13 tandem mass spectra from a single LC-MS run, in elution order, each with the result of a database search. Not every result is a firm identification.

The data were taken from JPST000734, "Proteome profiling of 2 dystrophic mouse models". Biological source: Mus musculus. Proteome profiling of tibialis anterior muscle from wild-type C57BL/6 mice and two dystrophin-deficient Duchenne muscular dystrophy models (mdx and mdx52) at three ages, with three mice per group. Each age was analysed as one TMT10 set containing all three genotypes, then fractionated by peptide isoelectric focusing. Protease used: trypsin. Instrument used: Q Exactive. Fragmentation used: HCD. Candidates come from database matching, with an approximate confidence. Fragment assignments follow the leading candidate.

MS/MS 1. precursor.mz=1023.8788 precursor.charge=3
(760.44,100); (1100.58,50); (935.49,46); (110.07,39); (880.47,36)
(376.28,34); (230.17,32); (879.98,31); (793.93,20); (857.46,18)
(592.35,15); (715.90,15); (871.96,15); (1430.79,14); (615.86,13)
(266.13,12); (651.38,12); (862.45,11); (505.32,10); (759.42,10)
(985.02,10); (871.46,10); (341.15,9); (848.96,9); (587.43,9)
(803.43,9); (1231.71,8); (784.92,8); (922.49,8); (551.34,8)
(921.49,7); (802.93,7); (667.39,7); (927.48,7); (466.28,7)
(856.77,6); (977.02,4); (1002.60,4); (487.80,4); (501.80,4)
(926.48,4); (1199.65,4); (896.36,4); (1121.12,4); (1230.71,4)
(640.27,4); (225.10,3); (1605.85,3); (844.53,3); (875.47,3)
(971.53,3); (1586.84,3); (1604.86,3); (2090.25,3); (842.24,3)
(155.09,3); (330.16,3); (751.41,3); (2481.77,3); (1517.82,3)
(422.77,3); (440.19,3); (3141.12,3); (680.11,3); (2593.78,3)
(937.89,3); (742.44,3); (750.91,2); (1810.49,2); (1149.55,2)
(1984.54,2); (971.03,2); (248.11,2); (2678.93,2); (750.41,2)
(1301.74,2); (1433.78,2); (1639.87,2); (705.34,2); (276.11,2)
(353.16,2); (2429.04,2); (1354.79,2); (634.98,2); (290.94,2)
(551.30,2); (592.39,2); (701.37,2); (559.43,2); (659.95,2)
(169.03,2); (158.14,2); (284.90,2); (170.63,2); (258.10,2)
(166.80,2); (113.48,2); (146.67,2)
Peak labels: 376.28 (y1), 505.32 (y2), 592.35 (y3), 760.44 (y5), 875.47 (y6), 1100.58 (y8), 1199.65 (y9), 587.43 (b1), 844.53 (b3), 422.77 (b3++), 466.28 (b4++), 1002.60 (b5), 501.80 (b5++), 551.34 (b6++), 1230.71 (b7), 615.86 (b7++), 1301.74 (b8), 651.38 (b8++), 1430.79 (b9), 715.90 (b9++), 1517.82 (b10), 759.42 (b10++), 1604.86 (b11), 802.93 (b11++), 871.46 (b12++), 935.49 (b13++), 985.02 (b14++), 742.44 (y5-H2O), 857.46 (y6-H2O), 750.41 (b10-H2O++), 1586.84 (b11-H2O), 793.93 (b11-H2O++), 862.45 (b12-H2O++), 926.48 (b13-H2O++), 559.43 (a1), 225.10 (int(SH)), 266.13 (int(HQ)), 341.15 (int(PQD)), 353.16 (int(SHQ)), 440.19 (int(SSHQ)), 110.07 (Imm-H), 230.17 (cleaved tag), 750.91 (b10-H2O++ iso1), 751.41 (b10-H2O++ iso2), 803.43 (b11++ iso1), 871.96 (b12++ iso1), 1231.71 (b7 iso1), 1605.85 (b11 iso1)
Putative peptide: (+229.16)-K(+229.16)QESAVEAESSHQVPQDPASEK(+229.16) as its M+1 isotope
Match probability: 99%
Share of listed intensity explained: 73%
Bond coverage: 18 of 21
Organism: Mus musculus
Neutral mass: 3068.615 Da (M+1 peak)
Stretches of unproven order: Q2-E3, P15-Q16, P18-A19

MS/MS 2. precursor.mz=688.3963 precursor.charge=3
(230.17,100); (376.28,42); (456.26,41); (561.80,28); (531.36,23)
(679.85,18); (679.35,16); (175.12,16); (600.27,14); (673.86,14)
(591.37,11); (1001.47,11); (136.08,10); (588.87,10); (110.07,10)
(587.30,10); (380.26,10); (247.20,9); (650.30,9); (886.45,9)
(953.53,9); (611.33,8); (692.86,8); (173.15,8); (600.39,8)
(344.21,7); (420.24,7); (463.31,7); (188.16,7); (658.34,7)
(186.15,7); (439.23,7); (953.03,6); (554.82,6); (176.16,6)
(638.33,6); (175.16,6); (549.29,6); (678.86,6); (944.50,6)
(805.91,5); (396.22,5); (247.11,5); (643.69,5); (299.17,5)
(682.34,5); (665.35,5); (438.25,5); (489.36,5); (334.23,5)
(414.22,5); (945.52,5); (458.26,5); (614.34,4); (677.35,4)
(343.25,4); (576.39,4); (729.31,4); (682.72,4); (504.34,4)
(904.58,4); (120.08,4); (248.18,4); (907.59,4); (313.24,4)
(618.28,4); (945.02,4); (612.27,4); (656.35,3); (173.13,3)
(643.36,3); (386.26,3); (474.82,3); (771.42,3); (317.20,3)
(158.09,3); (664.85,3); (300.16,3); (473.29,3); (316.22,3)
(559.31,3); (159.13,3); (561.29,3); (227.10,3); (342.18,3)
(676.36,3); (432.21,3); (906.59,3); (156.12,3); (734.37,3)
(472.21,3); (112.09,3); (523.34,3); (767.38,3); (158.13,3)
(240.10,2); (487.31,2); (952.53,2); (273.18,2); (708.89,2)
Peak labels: 376.28 (y1), 504.34 (y2), 591.37 (y3), 474.82 (y4++), 531.36 (y5++), 588.87 (y6++), 344.21 (b1), 458.26 (b2), 587.30 (b3), 658.34 (b4), 771.42 (b5), 886.45 (b6), 1001.47 (b7), 487.31 (y2-NH3), 316.22 (a1), 559.31 (a3), 300.16 (int(ALD)), 230.17 (cleaved tag)
Putative peptide: (+229.16)-NNEALDDLK(+229.16)SQK(+229.16) as its M+1 isotope
Match probability: 99%
Share of listed intensity explained: 34%
Bond coverage: 11 of 11
Organism: Mus musculus
Neutral mass: 2062.167 Da (M+1 peak)
Stretches of unproven order: none

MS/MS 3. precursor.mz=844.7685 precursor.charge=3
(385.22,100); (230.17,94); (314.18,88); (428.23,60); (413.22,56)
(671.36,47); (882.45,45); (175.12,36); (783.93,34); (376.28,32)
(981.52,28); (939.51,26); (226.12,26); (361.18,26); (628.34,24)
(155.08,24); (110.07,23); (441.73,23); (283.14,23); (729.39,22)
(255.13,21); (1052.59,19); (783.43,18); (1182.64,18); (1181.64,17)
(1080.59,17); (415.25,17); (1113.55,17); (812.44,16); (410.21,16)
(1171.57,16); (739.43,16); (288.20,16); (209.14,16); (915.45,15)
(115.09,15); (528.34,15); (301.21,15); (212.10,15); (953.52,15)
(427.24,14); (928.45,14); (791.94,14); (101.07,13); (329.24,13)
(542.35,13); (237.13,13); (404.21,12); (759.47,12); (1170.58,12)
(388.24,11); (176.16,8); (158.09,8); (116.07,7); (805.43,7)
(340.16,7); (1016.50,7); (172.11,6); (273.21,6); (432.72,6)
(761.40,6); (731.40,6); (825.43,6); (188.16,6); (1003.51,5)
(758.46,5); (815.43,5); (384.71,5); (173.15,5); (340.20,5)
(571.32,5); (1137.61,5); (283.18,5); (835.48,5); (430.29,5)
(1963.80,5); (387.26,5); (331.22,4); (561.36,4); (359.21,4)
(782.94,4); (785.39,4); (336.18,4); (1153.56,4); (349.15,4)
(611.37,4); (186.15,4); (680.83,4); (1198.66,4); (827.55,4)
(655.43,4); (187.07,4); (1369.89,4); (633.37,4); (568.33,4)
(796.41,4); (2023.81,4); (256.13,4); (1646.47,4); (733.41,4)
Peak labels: 175.12 (y1), 361.18 (y3), 571.32 (y5), 628.34 (y6), 729.39 (y7), 915.45 (y9), 1016.50 (y10), 1113.55 (y11), 1170.58 (y12), 331.22 (b1), 388.24 (b2), 671.36 (b5), 825.43 (b7), 882.45 (b8), 981.52 (b9), 1080.59 (b10), 1137.61 (b11), 158.09 (y1-NH3), 1153.56 (y12-NH3), 953.52 (a9), 1052.59 (a10), 212.10 (int(GPG)), 256.13 (int(GPT)), 283.14 (int(GPQ)), 340.16 (int(GPQG)), 101.07 (Imm-Q), 230.17 (cleaved tag), 1171.57 (y12 iso1)
Putative peptide: (+229.16)-TGP(+15.99)P(+15.99)GPGGVVGPQGPTGETGPIGER
Match probability: 70%
Neutral mass: 2531.284 Da

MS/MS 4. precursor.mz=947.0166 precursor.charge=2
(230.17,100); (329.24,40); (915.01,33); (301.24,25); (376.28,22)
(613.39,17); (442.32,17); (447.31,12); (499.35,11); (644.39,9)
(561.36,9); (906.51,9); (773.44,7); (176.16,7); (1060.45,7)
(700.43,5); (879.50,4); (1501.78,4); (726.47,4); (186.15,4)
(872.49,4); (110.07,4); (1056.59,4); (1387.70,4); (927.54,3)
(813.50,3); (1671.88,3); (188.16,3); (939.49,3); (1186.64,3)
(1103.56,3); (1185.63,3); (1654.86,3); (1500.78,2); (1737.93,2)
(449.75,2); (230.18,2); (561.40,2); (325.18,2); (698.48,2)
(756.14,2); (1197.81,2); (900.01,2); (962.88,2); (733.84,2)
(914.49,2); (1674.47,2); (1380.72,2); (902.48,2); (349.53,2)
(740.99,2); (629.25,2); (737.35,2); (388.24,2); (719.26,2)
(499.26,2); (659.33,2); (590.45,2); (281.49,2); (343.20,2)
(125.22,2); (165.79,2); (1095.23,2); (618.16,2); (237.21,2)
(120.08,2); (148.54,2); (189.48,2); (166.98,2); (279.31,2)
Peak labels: 376.28 (y1), 447.31 (y2), 561.36 (y3), 329.24 (b1), 442.32 (b2), 499.35 (b3), 613.39 (b4), 726.47 (b5), 813.50 (b6), 927.54 (b7), 1056.59 (b8), 1185.63 (b9), 644.39 (y4-CH4SO), 773.44 (y5-CH4SO), 902.48 (y6-CH4SO), 1103.56 (y8-CH4SO), 1387.70 (y11-CH4SO), 301.24 (a1), 698.48 (a5), 915.01 (precursor-CH4SO++), 230.17 (cleaved tag), 1186.64 (b9 iso1)
Putative peptide: (+229.16)-VLGNLSNEEM(+15.99)NAK(+229.16)
Match probability: 75%
Neutral mass: 1892.019 Da

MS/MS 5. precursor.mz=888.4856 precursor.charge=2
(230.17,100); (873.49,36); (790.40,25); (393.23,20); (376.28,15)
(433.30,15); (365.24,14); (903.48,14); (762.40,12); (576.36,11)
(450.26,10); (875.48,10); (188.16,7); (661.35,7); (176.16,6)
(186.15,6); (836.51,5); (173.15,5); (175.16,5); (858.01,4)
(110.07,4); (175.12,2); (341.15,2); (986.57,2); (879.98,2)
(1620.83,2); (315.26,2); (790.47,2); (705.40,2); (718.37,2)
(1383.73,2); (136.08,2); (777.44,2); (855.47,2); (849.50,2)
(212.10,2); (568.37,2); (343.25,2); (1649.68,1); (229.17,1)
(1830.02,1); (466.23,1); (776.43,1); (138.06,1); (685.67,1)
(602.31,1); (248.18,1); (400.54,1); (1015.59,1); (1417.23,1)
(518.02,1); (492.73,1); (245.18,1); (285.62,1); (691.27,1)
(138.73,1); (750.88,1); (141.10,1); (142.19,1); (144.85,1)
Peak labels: 376.28 (y1), 433.30 (y2), 576.36 (y3), 705.40 (y4), 776.43 (y5), 873.49 (y6), 986.57 (y7), 1383.73 (y11), 393.23 (b1), 450.26 (b2), 661.35 (b4), 790.40 (b5), 903.48 (b6), 855.47 (y6-H2O), 365.24 (a1), 762.40 (a5), 875.48 (a6), 879.98 (precursor-NH3++), 212.10 (int(PN)), 341.15 (int(PNE)), 136.08 (Imm-Y), 230.17 (cleaved tag)
Putative peptide: (+229.16)-YGPNELPAEE(+14.02)GK(+229.16)
Match probability: 90%
Precursor error: +3.3 ppm
Share of listed intensity explained: 78%
Bond coverage: 10 of 11
Organism: Mus musculus
Neutral mass: 1774.957 Da
Stretches of unproven order: P3-N4

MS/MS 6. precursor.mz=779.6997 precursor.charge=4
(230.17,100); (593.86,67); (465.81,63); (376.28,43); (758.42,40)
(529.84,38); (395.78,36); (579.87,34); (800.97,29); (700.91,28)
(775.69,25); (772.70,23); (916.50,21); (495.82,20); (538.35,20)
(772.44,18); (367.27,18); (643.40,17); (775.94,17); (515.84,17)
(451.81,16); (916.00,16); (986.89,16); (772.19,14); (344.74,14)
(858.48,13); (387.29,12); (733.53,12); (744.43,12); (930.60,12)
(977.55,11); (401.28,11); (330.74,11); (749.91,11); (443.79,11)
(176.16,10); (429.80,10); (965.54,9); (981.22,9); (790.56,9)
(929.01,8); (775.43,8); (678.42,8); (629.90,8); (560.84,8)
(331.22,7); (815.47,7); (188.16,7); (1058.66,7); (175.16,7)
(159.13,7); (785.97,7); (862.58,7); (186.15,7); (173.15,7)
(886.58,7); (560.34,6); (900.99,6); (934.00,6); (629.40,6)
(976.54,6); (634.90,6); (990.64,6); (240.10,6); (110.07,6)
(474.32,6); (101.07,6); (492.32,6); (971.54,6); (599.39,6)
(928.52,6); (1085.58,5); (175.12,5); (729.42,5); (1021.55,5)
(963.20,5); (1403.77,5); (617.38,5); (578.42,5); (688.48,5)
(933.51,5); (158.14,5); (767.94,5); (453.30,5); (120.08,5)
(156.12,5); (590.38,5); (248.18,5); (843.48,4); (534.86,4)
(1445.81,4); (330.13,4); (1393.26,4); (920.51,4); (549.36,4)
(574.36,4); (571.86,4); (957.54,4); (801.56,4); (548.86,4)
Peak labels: 376.28 (y1), 733.53 (y2), 367.27 (y2++), 862.58 (y3), 990.64 (y4), 495.82 (y4++), 560.34 (y5++), 744.43 (y9++), 800.97 (y10++), 858.48 (y11++), 916.00 (y12++), 965.54 (y13++), 331.22 (b1), 688.48 (b2), 344.74 (b2++), 801.56 (b3), 401.28 (b3++), 930.60 (b4), 465.81 (b4++), 1058.66 (b5), 529.84 (b5++), 593.86 (b6++), 643.40 (b7++), 700.91 (b8++), 758.42 (b9++), 749.91 (b9-NH3++), 933.51 (b13-H2O++), 934.00 (b13-NH3++), 330.13 (int(VDD)), 101.07 (Imm-Q), 230.17 (cleaved tag), 560.84 (y5++ iso1), 916.50 (y12++ iso1)
Putative peptide: (+229.16)-TK(+229.16)LEQQVDDLEGS(-18.01)LEQEK(+229.16)K(+229.16)
Match probability: 55%
Other candidates: (+229.16)-TK(+229.16)LEQQVDDLE(-18.01)GSLEQEK(+229.16)K(+229.16) (confidence 30%)
The doubt is over which residue is modified.
Neutral mass: 3114.770 Da

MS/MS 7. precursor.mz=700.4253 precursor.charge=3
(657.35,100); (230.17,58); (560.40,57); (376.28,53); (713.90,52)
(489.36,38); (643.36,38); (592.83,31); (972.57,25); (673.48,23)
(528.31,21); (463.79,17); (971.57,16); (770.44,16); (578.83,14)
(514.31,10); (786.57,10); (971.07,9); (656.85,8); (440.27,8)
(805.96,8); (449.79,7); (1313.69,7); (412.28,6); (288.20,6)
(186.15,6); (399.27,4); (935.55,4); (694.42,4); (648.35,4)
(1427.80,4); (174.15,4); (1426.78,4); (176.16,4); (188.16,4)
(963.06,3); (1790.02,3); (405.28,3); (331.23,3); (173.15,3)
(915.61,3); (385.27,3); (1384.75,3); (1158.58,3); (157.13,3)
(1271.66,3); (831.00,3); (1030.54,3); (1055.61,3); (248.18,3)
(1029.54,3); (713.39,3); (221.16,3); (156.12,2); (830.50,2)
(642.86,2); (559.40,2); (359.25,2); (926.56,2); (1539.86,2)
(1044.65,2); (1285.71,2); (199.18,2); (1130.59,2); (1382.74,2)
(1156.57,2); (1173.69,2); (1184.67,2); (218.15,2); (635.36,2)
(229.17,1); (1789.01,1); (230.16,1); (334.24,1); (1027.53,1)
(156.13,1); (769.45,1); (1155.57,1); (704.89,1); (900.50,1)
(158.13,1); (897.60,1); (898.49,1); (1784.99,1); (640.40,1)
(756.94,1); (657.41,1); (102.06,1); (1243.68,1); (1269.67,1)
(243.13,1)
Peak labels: none
Putative peptide: unassigned
Neutral mass: 2098.254 Da

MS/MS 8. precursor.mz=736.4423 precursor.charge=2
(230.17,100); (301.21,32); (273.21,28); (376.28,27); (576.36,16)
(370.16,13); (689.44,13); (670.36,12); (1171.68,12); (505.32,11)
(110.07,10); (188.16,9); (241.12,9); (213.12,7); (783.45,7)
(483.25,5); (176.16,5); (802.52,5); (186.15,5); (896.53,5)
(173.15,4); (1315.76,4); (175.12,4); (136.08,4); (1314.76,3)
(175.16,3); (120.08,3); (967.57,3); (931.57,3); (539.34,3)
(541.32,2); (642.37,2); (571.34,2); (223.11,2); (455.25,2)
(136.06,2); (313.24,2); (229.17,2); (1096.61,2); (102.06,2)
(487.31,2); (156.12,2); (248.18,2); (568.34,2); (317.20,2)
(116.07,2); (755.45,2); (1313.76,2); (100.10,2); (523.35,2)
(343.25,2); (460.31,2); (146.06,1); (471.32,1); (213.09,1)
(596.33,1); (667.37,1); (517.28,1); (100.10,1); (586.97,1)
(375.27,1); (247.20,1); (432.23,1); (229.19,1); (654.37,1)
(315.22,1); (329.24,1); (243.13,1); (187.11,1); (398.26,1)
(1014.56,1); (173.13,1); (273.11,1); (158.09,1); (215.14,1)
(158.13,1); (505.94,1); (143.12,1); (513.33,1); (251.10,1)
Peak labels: 376.28 (y1), 505.32 (y2), 576.36 (y3), 689.44 (y4), 802.52 (y5), 931.57 (y6), 1171.68 (y8), 301.21 (b1), 398.26 (b2), 541.32 (b3), 670.36 (b4), 783.45 (b5), 896.53 (b6), 967.57 (b7), 1096.61 (b8), 487.31 (y2-H2O), 273.21 (a1), 513.33 (a3), 642.37 (a4), 755.45 (a5), 213.12 (int(PE(+14.02)-CO)), 215.14 (int(EI-CO)), 223.11 (int(PE(+14.02)-H2O)), 241.12 (int(PE(+14.02))), 243.13 (int(EI)), 273.11 (int(E(+14.02)E)), 370.16 (int(PE(+14.02)E)), 483.25 (int(PE(+14.02)EI)), 596.33 (int(PE(+14.02)EIL)), 667.37 (int(PE(+14.02)EILA)), 102.06 (Imm-E), 230.17 (cleaved tag)
Putative peptide: (+229.16)-APE(+14.02)EILAEK(+229.16)
Match probability: 90%
Precursor error: +0.1 ppm
Share of listed intensity explained: 75%
Bond coverage: 8 of 8
Neutral mass: 1470.870 Da
Stretches of unproven order: none

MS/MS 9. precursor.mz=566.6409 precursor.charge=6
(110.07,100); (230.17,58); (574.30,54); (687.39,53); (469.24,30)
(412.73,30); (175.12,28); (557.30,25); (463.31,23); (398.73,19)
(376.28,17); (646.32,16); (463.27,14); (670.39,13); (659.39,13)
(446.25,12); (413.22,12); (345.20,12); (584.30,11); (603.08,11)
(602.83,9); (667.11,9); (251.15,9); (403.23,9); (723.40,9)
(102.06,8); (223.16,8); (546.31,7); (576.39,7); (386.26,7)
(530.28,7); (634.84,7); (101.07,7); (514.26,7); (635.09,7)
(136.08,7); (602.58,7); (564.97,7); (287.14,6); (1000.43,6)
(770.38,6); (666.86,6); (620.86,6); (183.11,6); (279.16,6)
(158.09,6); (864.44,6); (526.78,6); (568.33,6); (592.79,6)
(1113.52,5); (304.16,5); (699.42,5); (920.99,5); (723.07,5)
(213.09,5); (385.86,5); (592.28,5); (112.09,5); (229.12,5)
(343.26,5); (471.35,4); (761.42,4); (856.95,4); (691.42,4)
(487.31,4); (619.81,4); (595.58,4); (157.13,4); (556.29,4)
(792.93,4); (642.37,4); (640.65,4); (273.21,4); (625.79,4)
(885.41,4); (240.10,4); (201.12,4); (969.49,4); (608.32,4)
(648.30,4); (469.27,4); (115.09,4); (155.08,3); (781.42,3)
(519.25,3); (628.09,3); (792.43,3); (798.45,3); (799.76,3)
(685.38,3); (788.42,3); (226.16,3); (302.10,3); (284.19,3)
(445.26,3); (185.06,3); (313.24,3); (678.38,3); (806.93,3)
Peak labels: none
Putative peptide: unassigned
Neutral mass: 3393.802 Da

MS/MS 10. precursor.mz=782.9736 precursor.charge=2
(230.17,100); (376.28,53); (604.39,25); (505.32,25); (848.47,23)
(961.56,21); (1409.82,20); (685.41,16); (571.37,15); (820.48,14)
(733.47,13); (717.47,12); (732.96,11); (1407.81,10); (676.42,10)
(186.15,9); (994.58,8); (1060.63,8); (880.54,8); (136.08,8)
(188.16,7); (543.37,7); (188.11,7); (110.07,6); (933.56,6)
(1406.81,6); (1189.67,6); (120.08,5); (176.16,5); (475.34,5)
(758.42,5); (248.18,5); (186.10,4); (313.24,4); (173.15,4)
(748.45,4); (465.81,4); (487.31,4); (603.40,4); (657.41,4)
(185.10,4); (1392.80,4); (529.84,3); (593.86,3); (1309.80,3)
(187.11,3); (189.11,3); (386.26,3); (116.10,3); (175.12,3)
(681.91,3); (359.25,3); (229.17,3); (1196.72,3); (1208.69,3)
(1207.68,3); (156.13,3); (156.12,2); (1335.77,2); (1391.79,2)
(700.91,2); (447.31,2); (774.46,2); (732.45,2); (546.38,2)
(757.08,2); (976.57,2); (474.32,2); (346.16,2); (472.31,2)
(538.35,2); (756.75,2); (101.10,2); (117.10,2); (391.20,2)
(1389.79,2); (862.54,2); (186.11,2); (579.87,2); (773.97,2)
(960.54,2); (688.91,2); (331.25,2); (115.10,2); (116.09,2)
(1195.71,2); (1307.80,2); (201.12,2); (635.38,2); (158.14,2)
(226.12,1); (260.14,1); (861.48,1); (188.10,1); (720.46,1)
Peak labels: 376.28 (y1), 505.32 (y2), 604.39 (y3), 717.47 (y4), 880.54 (y5), 994.58 (y6), 571.37 (b2), 685.41 (b3), 848.47 (b4), 961.56 (b5), 1060.63 (b6), 1189.67 (b7), 359.25 (y1-NH3), 487.31 (y2-H2O), 976.57 (y6-H2O), 543.37 (a2), 657.41 (a3), 820.48 (a4), 933.56 (a5), 773.97 (precursor-H2O++), 774.46 (precursor-NH3++), 391.20 (int(NYI)), 136.08 (Imm-Y), 230.17 (cleaved tag)
Putative peptide: (+229.16)-IK(+100.02)NYIVEK(+229.16)
Match probability: 90%
Precursor error: +3.1 ppm
Share of listed intensity explained: 59%
Bond coverage: 6 of 7
Neutral mass: 1563.933 Da
Stretches of unproven order: I1-K2

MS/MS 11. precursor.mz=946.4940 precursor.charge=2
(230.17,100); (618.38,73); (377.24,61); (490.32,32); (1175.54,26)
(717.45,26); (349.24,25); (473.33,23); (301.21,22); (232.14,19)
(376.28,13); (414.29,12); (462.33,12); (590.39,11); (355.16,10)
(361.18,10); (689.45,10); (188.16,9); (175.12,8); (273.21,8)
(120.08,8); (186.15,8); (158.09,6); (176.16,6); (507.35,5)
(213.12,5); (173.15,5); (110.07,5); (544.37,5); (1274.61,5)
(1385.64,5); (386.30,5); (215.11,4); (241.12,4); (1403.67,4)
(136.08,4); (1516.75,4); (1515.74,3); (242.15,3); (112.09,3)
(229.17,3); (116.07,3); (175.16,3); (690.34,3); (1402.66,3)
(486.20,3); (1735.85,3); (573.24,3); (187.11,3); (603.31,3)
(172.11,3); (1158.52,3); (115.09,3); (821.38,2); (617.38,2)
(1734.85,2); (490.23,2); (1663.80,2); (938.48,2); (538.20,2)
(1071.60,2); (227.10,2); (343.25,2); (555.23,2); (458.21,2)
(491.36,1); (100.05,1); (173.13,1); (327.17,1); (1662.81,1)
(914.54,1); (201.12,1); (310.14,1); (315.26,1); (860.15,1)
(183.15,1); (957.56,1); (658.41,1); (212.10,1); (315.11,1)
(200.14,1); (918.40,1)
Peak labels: 175.12 (y1), 232.14 (y2), 361.18 (y3), 490.23 (y4), 603.31 (y5), 690.34 (y6), 821.38 (y7), 1175.54 (y10), 1274.61 (y11), 1402.66 (y12), 1515.74 (y13), 377.24 (b1), 490.32 (b2), 618.38 (b3), 717.45 (b4), 957.56 (b6), 1071.60 (b7), 158.09 (y1-NH3), 215.11 (y2-NH3), 918.40 (y8-NH3), 1158.52 (y10-NH3), 1385.64 (y12-NH3), 349.24 (a1), 462.33 (a2), 590.39 (a3), 689.45 (a4), 173.13 (int(SI-CO)), 201.12 (int(SI)), 213.12 (int(PE(+14.02)-CO)), 241.12 (int(PE(+14.02))), 242.15 (int(IQ)), 355.16 (int(PE(+14.02)N)), 486.20 (int(PE(+14.02)NM)), 573.24 (int(PE(+14.02)NMS)), 112.09 (Imm-R-NH3), 120.08 (Imm-F), 230.17 (cleaved tag), 1403.67 (y12 iso1), 1516.75 (y13 iso1)
Putative peptide: (+229.16)-FIQVPE(+14.02)NMSIEEGR
Match probability: 90%
Precursor error: +1.2 ppm
Share of listed intensity explained: 73%
Bond coverage: 12 of 13
Organism: Mus musculus
Neutral mass: 1890.973 Da
Stretches of unproven order: P5-E6

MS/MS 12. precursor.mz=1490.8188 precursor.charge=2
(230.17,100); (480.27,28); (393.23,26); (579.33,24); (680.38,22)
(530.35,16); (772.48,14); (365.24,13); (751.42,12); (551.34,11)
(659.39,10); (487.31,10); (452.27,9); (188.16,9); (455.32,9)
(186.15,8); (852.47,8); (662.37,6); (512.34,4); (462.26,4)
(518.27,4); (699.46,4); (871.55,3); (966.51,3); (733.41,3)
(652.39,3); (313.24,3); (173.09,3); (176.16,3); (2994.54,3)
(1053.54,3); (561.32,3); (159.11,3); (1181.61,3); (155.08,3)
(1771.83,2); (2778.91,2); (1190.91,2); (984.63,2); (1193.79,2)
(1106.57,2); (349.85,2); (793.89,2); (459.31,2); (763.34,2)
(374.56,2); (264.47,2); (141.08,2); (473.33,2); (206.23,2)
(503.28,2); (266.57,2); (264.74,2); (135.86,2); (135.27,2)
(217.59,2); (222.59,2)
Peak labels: 173.09 (y2), 530.35 (y3), 659.39 (y4), 772.48 (y5), 871.55 (y6), 984.63 (y7), 393.23 (b1), 480.27 (b2), 579.33 (b3), 680.38 (b4), 751.42 (b5), 852.47 (b6), 966.51 (b7), 1053.54 (b8), 1181.61 (b10), 155.08 (y2-H2O), 512.34 (y3-H2O), 462.26 (b2-H2O), 561.32 (b3-H2O), 662.37 (b4-H2O), 733.41 (b5-H2O), 1106.57 (b9-H2O), 365.24 (a1), 452.27 (a2), 551.34 (a3), 652.39 (a4), 455.32 (int(K(+229.16)P)), 459.31 (int(EK(+229.16)-CO)), 487.31 (int(EK(+229.16))), 699.46 (int(VLEK(+229.16))), 230.17 (cleaved tag)
Putative peptide: (+229.16)-YSVTATNSAGTATENLSVIVLEK(+229.16)PG
Match probability: 99%
Precursor error: +2.0 ppm
Share of listed intensity explained: 84%
Bond coverage: 15 of 24
Organism: Mus musculus
Neutral mass: 2979.623 Da
Stretches of unproven order: A9-G10, T11-V18, P24-G25

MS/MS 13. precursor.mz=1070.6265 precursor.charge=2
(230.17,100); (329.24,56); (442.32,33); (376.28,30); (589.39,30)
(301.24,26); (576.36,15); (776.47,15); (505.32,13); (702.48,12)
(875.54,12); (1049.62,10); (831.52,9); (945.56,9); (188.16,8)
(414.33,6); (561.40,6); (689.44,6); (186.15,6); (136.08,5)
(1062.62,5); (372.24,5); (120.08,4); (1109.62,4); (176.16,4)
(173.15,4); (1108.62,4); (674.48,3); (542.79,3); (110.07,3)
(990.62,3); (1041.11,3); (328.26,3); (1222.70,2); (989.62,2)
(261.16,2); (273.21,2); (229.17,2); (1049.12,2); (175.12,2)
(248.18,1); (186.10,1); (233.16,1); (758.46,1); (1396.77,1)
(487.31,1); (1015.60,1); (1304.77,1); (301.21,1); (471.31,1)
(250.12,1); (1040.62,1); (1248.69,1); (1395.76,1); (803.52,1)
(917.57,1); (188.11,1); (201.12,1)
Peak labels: 376.28 (y1), 505.32 (y2), 576.36 (y3), 689.44 (y4), 776.47 (y5), 875.54 (y6), 329.24 (b1), 442.32 (b2), 589.39 (b3), 702.48 (b4), 831.52 (b5), 945.56 (b6), 1108.62 (b7), 487.31 (y2-H2O), 758.46 (y5-H2O), 301.24 (a1), 414.33 (a2), 561.40 (a3), 674.48 (a4), 803.52 (a5), 917.57 (a6), 201.12 (int(SL)), 233.16 (int(IF-CO)), 261.16 (int(IF)), 120.08 (Imm-F), 136.08 (Imm-Y), 230.17 (cleaved tag), 1109.62 (b7 iso1)
Putative peptide: (+229.16)-VIFLENYRVSLAEK(+229.16) as its M+1 isotope
Match probability: 50%
Other candidates: (+229.16)-VIFLEN(+0.98)YRVSLAEK(+229.16) (confidence 40%)
The extra dalton could be deamidation or an isotope peak.
Neutral mass: 2139.238 Da (M+1 peak)